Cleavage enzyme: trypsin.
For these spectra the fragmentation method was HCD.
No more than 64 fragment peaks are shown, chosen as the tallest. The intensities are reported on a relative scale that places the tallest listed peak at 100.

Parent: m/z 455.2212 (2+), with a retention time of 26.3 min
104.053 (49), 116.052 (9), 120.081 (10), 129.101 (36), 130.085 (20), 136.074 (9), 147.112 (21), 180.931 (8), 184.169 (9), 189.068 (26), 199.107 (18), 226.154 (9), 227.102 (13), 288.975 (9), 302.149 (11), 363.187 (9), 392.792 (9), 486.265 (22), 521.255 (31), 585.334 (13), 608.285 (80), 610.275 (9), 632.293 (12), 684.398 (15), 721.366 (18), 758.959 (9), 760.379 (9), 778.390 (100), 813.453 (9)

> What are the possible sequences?
MGLSGTSEK (0.99)

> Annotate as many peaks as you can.
147.112 is y1+, 363.187 is y3+, 521.255 is y5+, 608.285 is y6+, 721.366 is y7+, 778.390 is y8+, 189.068 is b2+, 302.149 is b3+, 129.101 is y1-H2O+, 130.085 is y1-NH3+, 760.379 is y8-H2O+, 104.053 is imm M

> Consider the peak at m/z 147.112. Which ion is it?
Assignment for m/z 147.112: y1+, i.e. the last residue (K), charge 1+.

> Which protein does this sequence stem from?
Iron-containing alcohol dehydrogenase (GXM18_03900, A0ABX6J7A6), residues 308 to 316.

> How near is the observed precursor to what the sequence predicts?
With a calculated m/z of 455.2209, the error comes to +0.6 ppm.